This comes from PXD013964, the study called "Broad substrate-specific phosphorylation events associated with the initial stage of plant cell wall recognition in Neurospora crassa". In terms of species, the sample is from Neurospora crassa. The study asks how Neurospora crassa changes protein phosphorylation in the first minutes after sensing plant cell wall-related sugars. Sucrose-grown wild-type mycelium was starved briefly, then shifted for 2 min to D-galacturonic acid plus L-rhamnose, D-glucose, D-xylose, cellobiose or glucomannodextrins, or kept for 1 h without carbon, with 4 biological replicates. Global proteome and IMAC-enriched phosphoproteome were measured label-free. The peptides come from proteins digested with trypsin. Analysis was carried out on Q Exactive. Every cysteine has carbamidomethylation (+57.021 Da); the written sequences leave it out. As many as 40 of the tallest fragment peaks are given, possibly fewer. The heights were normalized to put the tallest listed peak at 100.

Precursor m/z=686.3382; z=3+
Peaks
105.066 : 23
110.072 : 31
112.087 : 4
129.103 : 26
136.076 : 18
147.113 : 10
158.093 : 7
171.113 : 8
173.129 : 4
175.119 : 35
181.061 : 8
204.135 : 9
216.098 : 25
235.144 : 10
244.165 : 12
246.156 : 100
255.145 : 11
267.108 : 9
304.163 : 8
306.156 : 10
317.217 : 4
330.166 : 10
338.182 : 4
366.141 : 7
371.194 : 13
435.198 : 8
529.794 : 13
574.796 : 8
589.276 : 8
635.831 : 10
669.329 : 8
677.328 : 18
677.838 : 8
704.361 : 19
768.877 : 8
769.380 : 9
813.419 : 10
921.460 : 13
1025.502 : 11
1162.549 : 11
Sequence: SQPAHEHPDVLTRPMDAR (prob. 90%)
Modified residues: none
Calculated monoisotopic mass: 2055.9909 Da
Protein: RNA binding protein (NCU06684, V5ILH6)
Location: 224-241
Protein's organism: Neurospora crassa
Stretches of unproven order: S1-Q2, P3-H5, P8-D9, V10-R13, P14-D16
Peak annotations: {"imm(H)": 110.072, "imm(R-NH3)": 112.087, "y1-NH3": 158.093, "y1": 175.119, "b2": 216.098, "y2": 246.156, "int. HE": 267.108, "int. PAH": 306.156, "int. PAHE": 435.198, "y9²⁺": 529.794, "y5": 589.276, "y11²⁺": 635.831, "y12²⁺": 704.361, "y13²⁺": 768.877, "y13²⁺ 13C": 769.380, "y16²⁺": 921.460}